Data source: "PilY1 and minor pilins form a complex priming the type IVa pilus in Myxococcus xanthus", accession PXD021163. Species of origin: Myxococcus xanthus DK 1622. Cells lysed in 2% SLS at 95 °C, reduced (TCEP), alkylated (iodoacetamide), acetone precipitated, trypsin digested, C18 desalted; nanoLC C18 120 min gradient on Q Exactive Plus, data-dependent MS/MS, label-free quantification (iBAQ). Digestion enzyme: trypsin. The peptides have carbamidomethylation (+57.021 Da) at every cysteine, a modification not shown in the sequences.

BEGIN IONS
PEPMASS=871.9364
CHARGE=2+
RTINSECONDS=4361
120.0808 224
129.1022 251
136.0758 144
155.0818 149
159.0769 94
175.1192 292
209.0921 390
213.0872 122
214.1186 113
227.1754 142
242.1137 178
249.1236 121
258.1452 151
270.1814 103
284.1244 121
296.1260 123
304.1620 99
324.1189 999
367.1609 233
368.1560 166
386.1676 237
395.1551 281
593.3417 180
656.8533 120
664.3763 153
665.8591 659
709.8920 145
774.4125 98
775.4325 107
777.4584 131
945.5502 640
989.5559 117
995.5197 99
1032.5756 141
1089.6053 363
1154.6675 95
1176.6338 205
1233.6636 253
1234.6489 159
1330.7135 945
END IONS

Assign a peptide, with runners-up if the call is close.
{"EPDAPGSGSPALASAFLR": "99%"}

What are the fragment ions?
| m/z | ion |
|---|---|
| 120.0808 | Imm-F |
| 155.0818 | PG internal |
| 159.0769 | AS internal |
| 175.1192 | y1+ |
| 209.0921 | b2-H2O+ |
| 213.0872 | PD internal |
| 242.1137 | PGS internal |
| 284.1244 | PDA internal |
| 324.1189 | b3-H2O+ |
| 386.1676 | PGSGS internal |
| 395.1551 | b4-H2O+ |
| 593.3417 | y5+ |
| 656.8533 | y14-H2O++ |
| 664.3763 | y6+ |
| 665.8591 | y14++ |
| 777.4584 | y7+ |
| 945.5502 | y9+ |
| 1032.5756 | y10+ |
| 1089.6053 | y11+ |
| 1176.6338 | y12+ |
| 1233.6636 | y13+ |
| 1330.7135 | y14+ |

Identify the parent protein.
Membrane protein (MXAN_6594, Q1CY09), residues 139 to 156.

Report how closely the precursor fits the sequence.
Error in ppm: -3.0 (calculated m/z 871.9390).

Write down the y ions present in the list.
y1, y5, y6, y7, y9, y10, y11, y12, y13 and y14.

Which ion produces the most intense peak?
At m/z 324.1189: b3-H2O+, corresponding to the first 3 residues (EPD), charge 1+ after loss of water.